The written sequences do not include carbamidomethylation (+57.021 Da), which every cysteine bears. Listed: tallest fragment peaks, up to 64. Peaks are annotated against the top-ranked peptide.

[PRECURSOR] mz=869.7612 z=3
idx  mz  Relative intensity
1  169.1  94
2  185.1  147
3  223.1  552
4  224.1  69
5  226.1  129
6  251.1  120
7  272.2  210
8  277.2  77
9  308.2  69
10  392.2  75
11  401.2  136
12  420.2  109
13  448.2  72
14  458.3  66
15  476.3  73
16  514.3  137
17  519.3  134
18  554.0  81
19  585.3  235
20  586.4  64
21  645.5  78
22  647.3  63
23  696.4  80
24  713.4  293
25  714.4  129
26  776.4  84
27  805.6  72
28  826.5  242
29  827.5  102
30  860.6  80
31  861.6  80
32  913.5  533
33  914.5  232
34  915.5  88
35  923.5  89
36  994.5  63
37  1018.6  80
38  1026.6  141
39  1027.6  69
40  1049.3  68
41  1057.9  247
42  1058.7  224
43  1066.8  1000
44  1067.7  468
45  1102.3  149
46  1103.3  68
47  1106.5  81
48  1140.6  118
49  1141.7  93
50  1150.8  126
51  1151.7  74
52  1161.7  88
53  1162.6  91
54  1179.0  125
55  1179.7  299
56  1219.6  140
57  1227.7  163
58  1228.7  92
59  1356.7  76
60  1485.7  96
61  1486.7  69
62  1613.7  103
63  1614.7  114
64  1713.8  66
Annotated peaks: 185.1 (y1); 272.2 (y2); 401.2 (y3); 514.3 (y4); 585.3 (y5); 713.4 (y6); 826.5 (y7); 913.5 (y8); 1026.6 (y9); 1140.6 (y10); 1227.7 (y11); 1356.7 (y12); 1485.7 (y13); 1613.7 (y14); 1066.8 (y20^2); 1102.3 (y21^2); 1150.8 (y22^2); 1179.0 (y23^2); 251.1 (b2); 308.2 (b3); 476.3 (b5); 994.5 (b11); 696.4 (y6-NH3); 458.3 (b5-H2O); 223.1 (a2); 586.4 (y5 iso1); 714.4 (y6 iso1); 827.5 (y7 iso1); 914.5 (y8 iso1); 1027.6 (y9 iso1); 1141.7 (y10 iso1); 1228.7 (y11 iso1); 1486.7 (y13 iso1); 1614.7 (y14 iso1)
Plausible peptides:
1. SYGPAPGAGHVQEESNLSLQALESR[Label:13C(6)15N(4)]: 99%
Calculated monoisotopic mass: 2606.2600 Da | Precursor error: +0.7 ppm | Matched intensity: 63% | From protein: Aminoacyl tRNA synthase complex-interacting multifunctional protein 2 (AIMP2, Q13155) | Position in protein: 34-58 | Observed mass: 2606.262 Da | Order taken from the database: S1-Y2, P6-V11

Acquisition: In terms of species, the sample is from Homo sapiens. The measurements were made on Orbitrap Fusion. The fragment scans are low resolution (about ±0.5 m/z).